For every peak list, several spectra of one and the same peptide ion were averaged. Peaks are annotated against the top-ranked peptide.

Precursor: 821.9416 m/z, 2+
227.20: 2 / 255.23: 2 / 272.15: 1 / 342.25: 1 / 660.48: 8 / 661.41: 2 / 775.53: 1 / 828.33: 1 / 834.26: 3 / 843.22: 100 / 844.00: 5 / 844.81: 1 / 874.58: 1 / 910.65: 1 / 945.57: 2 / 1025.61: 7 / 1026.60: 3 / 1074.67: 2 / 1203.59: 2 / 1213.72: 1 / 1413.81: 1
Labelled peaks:
* 255.23 = y2-NH3
* 342.25 = y3-NH3
* 660.48 = y6
* 661.41 = y6 isotope
* 775.53 = y7
* 874.58 = y8
* 1074.67 = y10
Best match: AIVREEAVDTSISPR
Confidence in the match: good, 90%
Modifications: none | Elemental formula: C69H119N21O25 | Stretches of unproven order: A1-E5, E6-A7, T10-R15

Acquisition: The biological material was derived from Zea mays. Fragmentation | HCD. The fragment scans are low resolution (about ±0.5 m/z).